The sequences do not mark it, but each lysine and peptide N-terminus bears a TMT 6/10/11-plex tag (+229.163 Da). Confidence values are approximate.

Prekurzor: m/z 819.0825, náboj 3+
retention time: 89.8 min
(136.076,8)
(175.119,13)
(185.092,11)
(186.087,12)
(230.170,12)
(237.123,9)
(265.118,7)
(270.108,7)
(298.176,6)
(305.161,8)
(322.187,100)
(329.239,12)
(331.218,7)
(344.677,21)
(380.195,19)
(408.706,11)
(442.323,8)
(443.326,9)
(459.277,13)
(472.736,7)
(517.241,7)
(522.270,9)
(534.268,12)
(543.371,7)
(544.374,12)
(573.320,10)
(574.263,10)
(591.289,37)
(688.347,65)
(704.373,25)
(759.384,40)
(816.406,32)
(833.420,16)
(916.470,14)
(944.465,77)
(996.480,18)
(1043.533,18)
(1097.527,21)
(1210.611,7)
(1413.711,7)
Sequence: TQNDAGQVTTLTYELGPDFR
Reliability: 0.99
Next best: none close
Formula: C104[13C]4H168N27[15N]O37 | Calculated monoisotopic mass: 2454.2230 Da | Precursor mass error: +1.1 ppm | Stretches of unproven order: P17-D18
Fragment ions: {"136.08": "Imm-Y", "175.12": "y1", "186.09": "internal GQ", "230.17": "tag ion", "237.12": "internal TY-CO", "265.12": "internal TY", "270.11": "internal GPD", "305.16": "y2-NH3", "322.19": "y2", "331.22": "b1", "459.28": "b2", "517.24": "y4-NH3", "534.27": "y4", "573.32": "b3", "574.26": "y5-NH3", "591.29": "y5", "688.35": "b4", "704.37": "y6", "759.38": "b5", "816.41": "b6", "833.42": "y7", "916.47": "a7", "944.47": "b7", "996.48": "y8", "1043.53": "b8", "1097.53": "y9", "1210.61": "y10"}

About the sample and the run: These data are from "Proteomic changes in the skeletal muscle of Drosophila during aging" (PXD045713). Species: Drosophila melanogaster. The sample: run type: fraction series; strain: w1118; material: thorax (skeletal muscle), male; mixed conditions: age 1 week and 8 weeks; fraction: 9. Enzyme: trypsin. Peptides were fragmented with HCD and the spectra were recorded on Orbitrap Fusion.